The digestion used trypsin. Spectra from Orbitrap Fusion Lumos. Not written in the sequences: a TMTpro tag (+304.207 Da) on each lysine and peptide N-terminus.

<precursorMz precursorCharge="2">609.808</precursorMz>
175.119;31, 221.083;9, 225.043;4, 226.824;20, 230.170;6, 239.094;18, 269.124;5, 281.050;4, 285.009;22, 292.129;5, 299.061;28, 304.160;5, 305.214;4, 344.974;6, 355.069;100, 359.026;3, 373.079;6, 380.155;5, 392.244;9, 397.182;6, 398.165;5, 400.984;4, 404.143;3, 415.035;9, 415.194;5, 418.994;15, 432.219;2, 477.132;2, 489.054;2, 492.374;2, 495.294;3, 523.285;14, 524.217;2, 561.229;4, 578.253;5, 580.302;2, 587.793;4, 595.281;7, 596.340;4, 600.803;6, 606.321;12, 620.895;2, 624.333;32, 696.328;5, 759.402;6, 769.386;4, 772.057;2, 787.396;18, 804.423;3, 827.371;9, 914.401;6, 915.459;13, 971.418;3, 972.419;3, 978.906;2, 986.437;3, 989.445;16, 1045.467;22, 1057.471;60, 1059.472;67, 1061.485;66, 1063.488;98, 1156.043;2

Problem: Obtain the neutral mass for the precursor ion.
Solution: The calculation (m/z − 1.00728) × 2 returns 1217.601 Da.

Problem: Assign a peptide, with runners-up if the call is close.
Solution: {"SMTYQER": "99%"}

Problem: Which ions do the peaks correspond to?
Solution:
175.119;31 y1, 221.083;9 n/a, 225.043;4 n/a, 226.824;20 n/a, 230.170;6 n/a, 239.094;18 n/a, 269.124;5 n/a, 281.050;4 n/a, 285.009;22 n/a, 292.129;5 n/a, 299.061;28 n/a, 304.160;5 y2, 305.214;4 tag ion, 344.974;6 n/a, 355.069;100 n/a, 359.026;3 n/a, 373.079;6 n/a, 380.155;5 n/a, 392.244;9 b1, 397.182;6 n/a, 398.165;5 n/a, 400.984;4 n/a, 404.143;3 n/a, 415.035;9 n/a, 415.194;5 y3-NH3, 418.994;15 n/a, 432.219;2 y3, 477.132;2 n/a, 489.054;2 n/a, 492.374;2 n/a, 495.294;3 a2, 523.285;14 b2, 524.217;2 int MTYQ, 561.229;4 n/a, 578.253;5 y4-NH3, 580.302;2 n/a, 587.793;4 n/a, 595.281;7 y4, 596.340;4 a3, 600.803;6 p-H2O^2+, 606.321;12 b3-H2O, 620.895;2 n/a, 624.333;32 b3, 696.328;5 y5, 759.402;6 a4, 769.386;4 b4-H2O, 772.057;2 n/a, 787.396;18 b4, 804.423;3 n/a, 827.371;9 y6, 914.401;6 n/a, 915.459;13 b5, 971.418;3 n/a, 972.419;3 n/a, 978.906;2 n/a, 986.437;3 n/a, 989.445;16 n/a, 1045.467;22 n/a, 1057.471;60 n/a, 1059.472;67 n/a, 1061.485;66 n/a, 1063.488;98 n/a, 1156.043;2 n/a

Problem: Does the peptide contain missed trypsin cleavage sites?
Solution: Count: 0.